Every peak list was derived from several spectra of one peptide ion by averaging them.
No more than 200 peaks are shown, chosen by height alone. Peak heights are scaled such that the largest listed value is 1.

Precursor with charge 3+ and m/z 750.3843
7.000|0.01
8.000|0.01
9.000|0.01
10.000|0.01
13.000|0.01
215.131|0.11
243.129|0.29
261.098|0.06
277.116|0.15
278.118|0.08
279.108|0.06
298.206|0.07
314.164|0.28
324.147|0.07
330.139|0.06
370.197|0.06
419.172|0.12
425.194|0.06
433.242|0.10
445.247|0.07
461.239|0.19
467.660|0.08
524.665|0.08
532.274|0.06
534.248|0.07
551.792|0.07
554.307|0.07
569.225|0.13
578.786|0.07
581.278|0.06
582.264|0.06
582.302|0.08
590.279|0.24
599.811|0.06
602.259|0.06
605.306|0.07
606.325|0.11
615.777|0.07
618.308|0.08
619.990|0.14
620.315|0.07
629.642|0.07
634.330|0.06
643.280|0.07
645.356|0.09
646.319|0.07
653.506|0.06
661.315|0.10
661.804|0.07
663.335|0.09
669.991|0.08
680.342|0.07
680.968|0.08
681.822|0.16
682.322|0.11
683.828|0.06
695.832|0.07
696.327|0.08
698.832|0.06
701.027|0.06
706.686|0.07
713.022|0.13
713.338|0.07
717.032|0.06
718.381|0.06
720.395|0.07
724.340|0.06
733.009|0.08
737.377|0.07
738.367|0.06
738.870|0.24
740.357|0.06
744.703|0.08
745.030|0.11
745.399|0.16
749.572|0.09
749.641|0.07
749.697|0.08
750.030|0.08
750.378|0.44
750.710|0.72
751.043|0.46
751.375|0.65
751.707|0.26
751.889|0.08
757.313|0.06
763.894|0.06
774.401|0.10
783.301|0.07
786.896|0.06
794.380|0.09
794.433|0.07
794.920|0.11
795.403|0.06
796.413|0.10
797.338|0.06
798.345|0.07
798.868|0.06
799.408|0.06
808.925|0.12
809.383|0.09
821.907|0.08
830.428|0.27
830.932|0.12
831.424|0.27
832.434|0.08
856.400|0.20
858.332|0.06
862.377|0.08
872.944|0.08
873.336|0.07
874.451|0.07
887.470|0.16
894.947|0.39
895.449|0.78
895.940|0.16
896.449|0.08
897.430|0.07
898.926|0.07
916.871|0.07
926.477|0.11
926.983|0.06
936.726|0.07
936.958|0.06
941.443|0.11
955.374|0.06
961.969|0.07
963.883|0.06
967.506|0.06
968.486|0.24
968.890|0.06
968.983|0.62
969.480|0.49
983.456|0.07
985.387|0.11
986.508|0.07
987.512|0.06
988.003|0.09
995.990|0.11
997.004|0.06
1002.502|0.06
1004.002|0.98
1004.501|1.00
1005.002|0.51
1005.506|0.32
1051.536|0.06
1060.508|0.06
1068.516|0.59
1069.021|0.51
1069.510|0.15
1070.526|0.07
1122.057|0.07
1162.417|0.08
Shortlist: {"IEAFEALLGQHVLANHIDQM": "99%"}
Mods: none | Molecular formula: C100H157N27O30S | Share of listed intensity explained: 54% | Residues the ladder does not order: G9-H11, L13-A14, H16-D18, Q19-M20
Fragment ions: a2 = 215.131, b2 = 243.129, internal ALL = 298.206, b3 = 314.164, a4 = 433.242, b4 = 461.239, b5 = 590.279, b11^2+ = 605.306, y5 = 643.280, b12-17^2+ = 646.319, b6 = 661.315, y12^2+ = 681.822, y12^2+ 13C = 682.322, y13^2+ = 738.367, prec-17^3+ = 744.703, prec-17^3+ 13C = 745.030, prec^3+ = 750.378, prec^3+ 13C = 750.710, prec^3+ 13C2 = 751.043, prec^3+ 13C3 = 751.375, y6 = 757.313, b7 = 774.401, y14^2+ = 794.920, b15-17^2+ = 795.403, y15-17^2+ = 821.907, y15^2+ = 830.428, y15^2+ 13C = 830.932, b8 = 887.470, y16^2+ = 894.947, y16^2+ 13C = 895.449, y16^2+ 13C2 = 895.940, y16^2+ 13C3 = 896.449, b9-18 = 926.477, y8 = 941.443, y17^2+ = 968.486, b18^2+ = 986.508, y18^2+ = 1004.002, y18^2+ 13C = 1004.501, y18^2+ 13C2 = 1005.002, y18^2+ 13C3 = 1005.506, y19^2+ = 1068.516, y19^2+ 13C = 1069.021, y19^2+ 13C2 = 1069.510

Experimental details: The sample originates from Zea mays. The peptide ions were fragmented by CID.